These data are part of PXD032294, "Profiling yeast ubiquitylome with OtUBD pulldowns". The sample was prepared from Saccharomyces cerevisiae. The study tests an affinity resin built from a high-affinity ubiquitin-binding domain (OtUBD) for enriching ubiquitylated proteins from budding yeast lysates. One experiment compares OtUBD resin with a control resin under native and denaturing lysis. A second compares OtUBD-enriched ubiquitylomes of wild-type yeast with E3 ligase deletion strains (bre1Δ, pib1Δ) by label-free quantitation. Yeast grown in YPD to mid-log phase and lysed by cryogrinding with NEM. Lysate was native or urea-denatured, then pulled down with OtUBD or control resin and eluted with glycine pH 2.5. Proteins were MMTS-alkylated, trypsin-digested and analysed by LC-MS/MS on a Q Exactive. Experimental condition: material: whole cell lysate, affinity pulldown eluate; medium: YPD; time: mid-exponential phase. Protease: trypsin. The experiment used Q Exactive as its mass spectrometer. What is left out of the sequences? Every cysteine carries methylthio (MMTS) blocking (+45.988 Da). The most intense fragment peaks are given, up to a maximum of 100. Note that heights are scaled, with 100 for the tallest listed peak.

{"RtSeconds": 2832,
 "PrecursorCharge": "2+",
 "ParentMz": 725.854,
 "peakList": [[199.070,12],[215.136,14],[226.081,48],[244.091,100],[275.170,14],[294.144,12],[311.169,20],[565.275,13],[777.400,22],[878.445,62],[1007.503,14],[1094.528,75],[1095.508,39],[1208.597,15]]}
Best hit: ENISETSTNSLQK (prob. 99%)
Modified residues: none; Monoisotopic mass: 1449.6947 Da; Bonds covered: 6 of 12; Stretches of unproven order: E1-N2, S7-L11, Q12-K13
Peak labels: 226.081: b2-18, 244.091: b2, 275.170: y2, 777.400: y7, 878.445: y8, 1007.503: y9, 1094.528: y10